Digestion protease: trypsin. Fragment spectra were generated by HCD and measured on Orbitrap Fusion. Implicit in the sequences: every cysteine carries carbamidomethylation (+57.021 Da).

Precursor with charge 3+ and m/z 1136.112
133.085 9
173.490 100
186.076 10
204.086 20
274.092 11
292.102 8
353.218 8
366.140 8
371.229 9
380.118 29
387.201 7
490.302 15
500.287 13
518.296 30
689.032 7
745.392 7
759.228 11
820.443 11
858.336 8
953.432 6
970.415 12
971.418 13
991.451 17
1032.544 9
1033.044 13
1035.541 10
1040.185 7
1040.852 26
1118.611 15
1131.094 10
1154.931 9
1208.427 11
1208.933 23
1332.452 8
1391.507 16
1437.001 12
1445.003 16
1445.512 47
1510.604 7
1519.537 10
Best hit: GLSLFPESCP(+15.99)DFCCGTCDDQYCCSDVLK, 25%
Assigned peaks: 1208.427 -> y19++ | 1445.003 -> y23++ | 371.229 -> b4+ | 518.296 -> b5+ | 991.451 -> b9+ | 353.218 -> b4-H2O+ | 500.287 -> b5-H2O+ | 490.302 -> a5+ | 1208.933 -> y19++ isotope | 1445.512 -> y23++ isotope